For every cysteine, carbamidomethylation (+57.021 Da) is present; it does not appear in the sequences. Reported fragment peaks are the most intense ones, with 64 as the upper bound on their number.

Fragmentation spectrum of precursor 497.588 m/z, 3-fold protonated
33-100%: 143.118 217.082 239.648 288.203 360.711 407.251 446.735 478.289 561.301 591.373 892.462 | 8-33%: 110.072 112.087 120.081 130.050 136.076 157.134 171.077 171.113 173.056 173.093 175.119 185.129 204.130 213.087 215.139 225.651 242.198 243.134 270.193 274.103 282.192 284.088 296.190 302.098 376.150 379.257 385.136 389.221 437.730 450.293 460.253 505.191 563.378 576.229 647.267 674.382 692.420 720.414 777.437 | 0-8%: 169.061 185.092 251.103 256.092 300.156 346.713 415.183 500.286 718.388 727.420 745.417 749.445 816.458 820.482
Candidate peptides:
  AVPDYEAALTGDIR, firm
Mods: none; Matched intensity: 28%; Bonds covered: 8 of 13; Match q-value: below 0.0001; Species: Paracoccus denitrificans; Measured neutral mass: 1489.742 Da; Residues whose order the peaks leave open: A1-V2, P3-E6, G11-D12
Ion assignments:
175.119  y1+
288.203  y2+
460.253  y4+
561.301  y5+
674.382  y6+
745.417  y7+
816.458  y8+
171.113  b2+
270.193  y2-H2O+
143.118  a2+
256.092  int(TGD-H2O)
274.103  int(TGD)
376.150  int(PDY)
505.191  int(PDYE)
576.229  int(PDYEA)
647.267  int(PDYEAA)
112.087  R-NH3 immonium
136.076  Y immonium

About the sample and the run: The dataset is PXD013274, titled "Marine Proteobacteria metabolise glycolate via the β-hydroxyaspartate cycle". Derived from Paracoccus denitrificans PD1222. The digest was prepared with trypsin. The spectra were recorded on Q Exactive.